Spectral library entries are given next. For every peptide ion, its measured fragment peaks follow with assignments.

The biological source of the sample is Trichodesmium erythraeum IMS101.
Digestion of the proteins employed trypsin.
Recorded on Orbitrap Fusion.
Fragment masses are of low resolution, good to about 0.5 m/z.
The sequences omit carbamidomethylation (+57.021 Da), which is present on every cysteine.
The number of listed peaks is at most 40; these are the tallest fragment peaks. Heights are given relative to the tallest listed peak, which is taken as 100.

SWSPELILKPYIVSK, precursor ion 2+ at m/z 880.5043
Masse 129.2, Int. 27
Masse 136.0, Int. 29 imm(Y)
Masse 227.1, Int. 48
Masse 228.1, Int. 25
Masse 234.1, Int. 40 y2
Masse 246.1, Int. 30 a2
Masse 261.1, Int. 26
Masse 274.1, Int. 49 b2
Masse 296.1, Int. 28
Masse 314.0, Int. 35
Masse 333.2, Int. 35 y3
Masse 340.2, Int. 72
Masse 361.2, Int. 27 b3
Masse 374.2, Int. 34
Masse 397.3, Int. 40
Masse 427.2, Int. 29
Masse 453.2, Int. 29
Masse 473.3, Int. 30
Masse 502.3, Int. 25
Masse 538.3, Int. 25
Masse 540.3, Int. 37
Masse 560.3, Int. 41
Masse 561.3, Int. 30
Masse 688.3, Int. 27 y6-H2O
Masse 700.3, Int. 39 b6
Masse 700.9, Int. 31 y12 2+
Masse 706.4, Int. 100 y6
Masse 707.3, Int. 40 y6 M+1
Masse 709.1, Int. 52
Masse 728.4, Int. 29
Masse 729.5, Int. 25
Masse 813.3, Int. 27 b7
Masse 834.5, Int. 49 y7
Masse 871.1, Int. 32
Masse 888.3, Int. 27
Masse 915.4, Int. 27
Masse 947.5, Int. 45 y8
Masse 948.5, Int. 41
Masse 1022.3, Int. 37
Masse 1060.6, Int. 39 y9
Reliability: confident

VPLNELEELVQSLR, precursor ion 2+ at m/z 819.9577
Masse 169.1, Int. 18 a2
Masse 175.1, Int. 10 y1
Masse 183.2, Int. 28
Masse 197.1, Int. 35 b2
Masse 211.1, Int. 18
Masse 244.1, Int. 9
Masse 325.2, Int. 25
Masse 326.1, Int. 9
Masse 357.2, Int. 16 y3-H2O
Masse 375.1, Int. 14 y3
Masse 424.2, Int. 12 b4
Masse 426.2, Int. 10
Masse 454.2, Int. 32
Masse 503.3, Int. 30 y4
Masse 539.4, Int. 9
Masse 553.3, Int. 12 b5
Masse 567.2, Int. 15
Masse 602.4, Int. 32 y5
Masse 603.3, Int. 10 y5 M+1
Masse 715.4, Int. 40 y6
Masse 761.9, Int. 9
Masse 770.4, Int. 11
Masse 770.9, Int. 15 y13 2+
Masse 844.4, Int. 54 y7
Masse 845.4, Int. 23 y7 M+1
Masse 899.4, Int. 11
Masse 973.5, Int. 100 y8
Masse 974.5, Int. 28 y8 M+1
Masse 1086.6, Int. 82 y9
Masse 1087.6, Int. 37 y9 M+1
Masse 1197.6, Int. 11 y10-H2O
Masse 1215.6, Int. 43 y10
Masse 1216.6, Int. 18 y10 M+1
Masse 1312.6, Int. 11 y11-NH3
Masse 1313.7, Int. 9 y11-NH3 M+1
Masse 1329.7, Int. 76 y11
Masse 1330.6, Int. 62 y11 M+1
Masse 1331.6, Int. 11
Masse 1442.7, Int. 40 y12
Masse 1443.8, Int. 27 y12 M+1
Reliability: confident